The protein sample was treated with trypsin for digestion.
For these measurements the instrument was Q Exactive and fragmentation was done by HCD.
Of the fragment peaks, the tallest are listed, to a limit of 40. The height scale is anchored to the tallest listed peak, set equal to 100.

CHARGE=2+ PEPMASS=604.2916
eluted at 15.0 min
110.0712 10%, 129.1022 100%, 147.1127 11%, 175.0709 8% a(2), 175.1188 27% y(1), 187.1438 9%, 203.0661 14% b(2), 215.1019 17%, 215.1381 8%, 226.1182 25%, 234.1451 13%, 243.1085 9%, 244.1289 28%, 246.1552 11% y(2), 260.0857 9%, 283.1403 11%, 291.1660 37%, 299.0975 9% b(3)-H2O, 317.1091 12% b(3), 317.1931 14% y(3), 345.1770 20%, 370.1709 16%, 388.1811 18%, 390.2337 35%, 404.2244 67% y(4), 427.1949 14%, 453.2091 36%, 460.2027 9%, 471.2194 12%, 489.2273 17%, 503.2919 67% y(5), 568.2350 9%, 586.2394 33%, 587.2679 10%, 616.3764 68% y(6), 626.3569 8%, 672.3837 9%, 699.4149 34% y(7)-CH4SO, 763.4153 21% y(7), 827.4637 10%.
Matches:
1. SDNQM(+15.99)IVSAAR: 99%
Precursor error: +2.0 ppm | Matched intensity: 39% | Measured neutral mass: 1206.569 Da | Residues the ladder does not order: S1-D2